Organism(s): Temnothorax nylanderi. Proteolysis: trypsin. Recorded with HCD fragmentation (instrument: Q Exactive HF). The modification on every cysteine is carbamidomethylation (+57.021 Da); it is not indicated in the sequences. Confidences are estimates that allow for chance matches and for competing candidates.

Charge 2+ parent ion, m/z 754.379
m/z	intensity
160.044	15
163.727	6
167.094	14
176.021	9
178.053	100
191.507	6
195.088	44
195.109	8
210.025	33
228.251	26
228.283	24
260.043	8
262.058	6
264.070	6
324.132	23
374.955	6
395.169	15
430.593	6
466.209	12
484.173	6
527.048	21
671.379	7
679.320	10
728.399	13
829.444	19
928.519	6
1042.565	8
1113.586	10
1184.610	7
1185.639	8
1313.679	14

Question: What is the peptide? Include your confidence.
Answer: GHEAANVTGPAGEAVK - secure

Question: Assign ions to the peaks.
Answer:
- 195.088: b(2)
- 324.132: b(3)
- 829.444: y(9)
- 395.169: b(4)
- 167.094: a(2)
- 1313.679: y(14)
- 728.399: y(8)
- 466.209: b(5)
- 1113.586: y(12)
- 679.320: b(7)
- 1042.565: y(11)
- 671.379: y(7)
- 928.519: y(10)

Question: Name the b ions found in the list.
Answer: b2, b3, b4, b5 and b7.